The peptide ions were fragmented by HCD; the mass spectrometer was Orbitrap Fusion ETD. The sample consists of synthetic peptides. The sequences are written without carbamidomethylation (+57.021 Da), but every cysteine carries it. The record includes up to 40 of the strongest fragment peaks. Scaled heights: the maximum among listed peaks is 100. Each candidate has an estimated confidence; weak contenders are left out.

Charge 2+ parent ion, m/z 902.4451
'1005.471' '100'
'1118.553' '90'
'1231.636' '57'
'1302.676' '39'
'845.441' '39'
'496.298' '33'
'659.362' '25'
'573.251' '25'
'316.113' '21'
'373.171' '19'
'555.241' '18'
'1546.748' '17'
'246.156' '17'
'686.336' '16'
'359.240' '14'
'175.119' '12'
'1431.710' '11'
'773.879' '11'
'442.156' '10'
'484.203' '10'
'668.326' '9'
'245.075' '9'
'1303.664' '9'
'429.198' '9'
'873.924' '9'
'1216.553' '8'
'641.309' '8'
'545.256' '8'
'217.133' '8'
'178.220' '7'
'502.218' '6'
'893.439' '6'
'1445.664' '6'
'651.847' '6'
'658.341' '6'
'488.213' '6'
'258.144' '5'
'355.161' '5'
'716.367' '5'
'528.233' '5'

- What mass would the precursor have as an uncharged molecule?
  That works out to 1802.876 Da: (m/z − 1.00728) × 2.

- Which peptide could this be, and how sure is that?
  SGIDEALLCWYHIAR, probability 0.99

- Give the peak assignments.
  y(1) 175.119
int. DE 245.075
y(2) 246.156
b(3) 258.144
int. DEA 316.113
b(4)-H2O 355.161
y(3) 359.240
b(4) 373.171
int. IDEA 429.198
b(5)-H2O 484.203
y(4) 496.298
b(5) 502.218
a(6) 545.256
b(6)-H2O 555.241
b(6) 573.251
y(10)^2 651.847
a(7) 658.341
y(5) 659.362
b(7)-H2O 668.326
b(7) 686.336
y(11)^2 716.367
y(12)^2 773.879
y(6) 845.441
parent-H2O^2 893.439
y(7) 1005.471
y(8) 1118.553
y(9) 1231.636
y(10) 1302.676
y(10) iso1 1303.664
y(11) 1431.710
b(12) 1445.664
y(12) 1546.748